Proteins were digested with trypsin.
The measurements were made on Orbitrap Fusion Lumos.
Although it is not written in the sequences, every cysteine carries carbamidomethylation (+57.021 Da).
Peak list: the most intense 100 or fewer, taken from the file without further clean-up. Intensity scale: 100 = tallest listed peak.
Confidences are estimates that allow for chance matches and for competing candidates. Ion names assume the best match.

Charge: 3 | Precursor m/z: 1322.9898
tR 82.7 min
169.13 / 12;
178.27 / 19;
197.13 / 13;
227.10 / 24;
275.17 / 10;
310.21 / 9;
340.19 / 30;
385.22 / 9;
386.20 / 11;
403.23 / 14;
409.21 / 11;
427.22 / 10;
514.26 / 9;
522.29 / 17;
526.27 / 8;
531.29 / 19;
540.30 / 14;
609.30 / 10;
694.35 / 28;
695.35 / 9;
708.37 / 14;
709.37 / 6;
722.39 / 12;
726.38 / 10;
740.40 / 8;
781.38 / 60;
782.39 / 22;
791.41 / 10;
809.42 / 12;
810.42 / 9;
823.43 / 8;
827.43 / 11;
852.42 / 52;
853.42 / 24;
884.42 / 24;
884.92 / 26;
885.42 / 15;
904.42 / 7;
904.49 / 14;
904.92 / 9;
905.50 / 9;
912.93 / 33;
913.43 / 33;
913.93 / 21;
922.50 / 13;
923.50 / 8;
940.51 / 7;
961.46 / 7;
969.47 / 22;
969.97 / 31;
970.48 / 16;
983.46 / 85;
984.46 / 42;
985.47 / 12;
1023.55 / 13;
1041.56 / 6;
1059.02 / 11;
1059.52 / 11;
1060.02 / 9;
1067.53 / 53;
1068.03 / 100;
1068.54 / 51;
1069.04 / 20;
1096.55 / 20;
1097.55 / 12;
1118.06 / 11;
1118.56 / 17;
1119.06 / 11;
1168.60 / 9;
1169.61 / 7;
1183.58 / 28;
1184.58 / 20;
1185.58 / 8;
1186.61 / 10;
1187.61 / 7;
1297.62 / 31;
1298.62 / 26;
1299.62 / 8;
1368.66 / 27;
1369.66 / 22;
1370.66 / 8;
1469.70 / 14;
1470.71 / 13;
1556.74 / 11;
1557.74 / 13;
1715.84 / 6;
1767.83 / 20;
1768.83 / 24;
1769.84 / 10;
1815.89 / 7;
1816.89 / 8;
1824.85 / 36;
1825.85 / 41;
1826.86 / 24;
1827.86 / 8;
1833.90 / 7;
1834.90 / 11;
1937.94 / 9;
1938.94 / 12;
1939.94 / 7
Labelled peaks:
y2 275.17
y3 403.23
y4 531.29
y5 694.35
y6 781.38
y7 852.42
y8 983.46
y9 1096.55
y10 1183.58
y11 1297.62
y12 1368.66
y13 1469.70
y14 1556.74
y16 1767.83
y16^2 884.42
y17 1824.85
y17^2 912.93
y18 1937.94
y18^2 969.47
y20^2 1067.53
y21^2 1118.06
b4 427.22
b5 540.30
b6 726.38
b7 827.43
b8 940.51
b9 1041.56
b16 1833.90
y3-H2O 385.22
y3-NH3 386.20
y4-NH3 514.26
y17-NH3^2 904.42
y20-NH3^2 1059.02
b4-H2O 409.21
b5-H2O 522.29
b6-H2O 708.37
b7-H2O 809.42
b8-H2O 922.50
b9-H2O 1023.55
b10-H2O 1186.61
b15-NH3 1715.84
b16-H2O 1815.89
PV-CO internal 169.13
PV internal 197.13
PE internal 227.10
PVL internal 310.21
LPE internal 340.19
PEIW internal 526.27
PEIWTL internal 740.40
y5 M+1 695.35
b6-H2O M+1 709.37
y6 M+1 782.39
b7-H2O M+1 810.42
y7 M+1 853.42
y16^2 M+1 884.92
y16^2 M+2 885.42
y17-NH3^2 M+1 904.92
y17^2 M+1 913.43
y17^2 M+2 913.93
b8-H2O M+1 923.50
y18^2 M+1 969.97
y18^2 M+2 970.48
y8 M+1 984.46
y8 M+2 985.47
y20-NH3^2 M+1 1059.52
y20-NH3^2 M+2 1060.02
y20^2 M+1 1068.03
y20^2 M+2 1068.54
y20^2 M+3 1069.04
y9 M+1 1097.55
y21^2 M+1 1118.56
y21^2 M+2 1119.06
y10 M+1 1184.58
y10 M+2 1185.58
b10-H2O M+1 1187.61
y11 M+1 1298.62
y11 M+2 1299.62
y12 M+1 1369.66
y12 M+2 1370.66
y13 M+1 1470.71
y14 M+1 1557.74
y16 M+1 1768.83
y16 M+2 1769.84
b16-H2O M+1 1816.89
y17 M+1 1825.85
y17 M+2 1826.86
y17 M+3 1827.86
b16 M+1 1834.90
y18 M+1 1938.94
y18 M+2 1939.94
Match: SLPEIWTLTYQQNSATPVLGPNSTANSIMASYQQQK [high]
Modified residues: none; Chemical formula: C174H272N46O58S; Monoisotopic mass: 3965.9469 Da; Error: +0.2 ppm; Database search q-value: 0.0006; Measured neutral mass: 3965.948 Da; Residues whose order the peaks leave open: S1-E4, Y10-A15, P17-V18, P21-N22, Q35-K36